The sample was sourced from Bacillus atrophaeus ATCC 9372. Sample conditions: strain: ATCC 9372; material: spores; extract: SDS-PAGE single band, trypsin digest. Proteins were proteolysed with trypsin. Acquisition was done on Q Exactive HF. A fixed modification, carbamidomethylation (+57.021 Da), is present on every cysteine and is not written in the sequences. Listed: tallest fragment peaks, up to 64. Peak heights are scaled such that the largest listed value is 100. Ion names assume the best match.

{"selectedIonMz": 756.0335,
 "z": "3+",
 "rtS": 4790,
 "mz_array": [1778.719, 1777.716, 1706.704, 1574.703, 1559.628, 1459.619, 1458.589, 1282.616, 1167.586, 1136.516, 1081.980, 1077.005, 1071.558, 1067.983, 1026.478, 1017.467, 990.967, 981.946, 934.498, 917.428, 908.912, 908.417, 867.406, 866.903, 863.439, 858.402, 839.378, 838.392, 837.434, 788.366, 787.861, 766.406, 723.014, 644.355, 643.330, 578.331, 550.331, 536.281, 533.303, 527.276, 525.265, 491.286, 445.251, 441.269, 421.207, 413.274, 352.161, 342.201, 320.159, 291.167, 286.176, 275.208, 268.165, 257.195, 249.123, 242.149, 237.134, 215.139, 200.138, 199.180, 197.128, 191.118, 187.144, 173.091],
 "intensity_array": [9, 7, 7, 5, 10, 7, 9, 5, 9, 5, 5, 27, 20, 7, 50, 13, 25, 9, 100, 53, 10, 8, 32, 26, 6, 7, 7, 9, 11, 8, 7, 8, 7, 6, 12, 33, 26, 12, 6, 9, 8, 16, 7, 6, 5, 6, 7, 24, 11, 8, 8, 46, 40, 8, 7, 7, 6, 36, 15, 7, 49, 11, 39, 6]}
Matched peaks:
275.208 y2
491.286 y4
1167.586 y9
1282.616 y10
787.861 y12(2+)
838.392 y13(2+)
866.903 y14(2+)
917.428 y15(2+)
990.967 y16(2+)
1026.478 y17(2+)
1077.005 y18(2+)
215.139 b2
286.176 b3
257.195 y2-H2O
858.402 y14-NH3(2+)
908.417 y15-H2O(2+)
908.912 y15-NH3(2+)
981.946 y16-H2O(2+)
1017.467 y17-H2O(2+)
1067.983 y18-H2O(2+)
197.128 b2-H2O
268.165 b3-H2O
187.144 a2
173.091 internal TA
249.123 internal FT
320.159 internal TAF
421.207 internal TAFT
788.366 y12(2+) M+1
867.406 y14(2+) M+1
Best match: ITAFTGTYEDYLREDTDKK - high, 99%
Mods: none | Formula: C100H152N24O36 | Monoisotopic mass: 2265.0801 Da | Error: -0.6 ppm | Intensity explained: 57% | Backbone bonds with an ion: 11 of 18 | Protein: serine-type D-Ala-D-Ala carboxypeptidase (BATR1942_10020, A0ABM5LYH5) | Organism: Bacillus atrophaeus | Observed mass: 2265.079 Da | Order not shown by the fragments: Y8-E9, Y11-D15, T16-D17
Another precursor seems to contribute: LLDVHPAGAISFSGK [z=2] - y3 291.167, b3 342.201, b4 441.269, y5 525.265, b5 578.331, y8 766.406, y10 934.498, y11 1071.558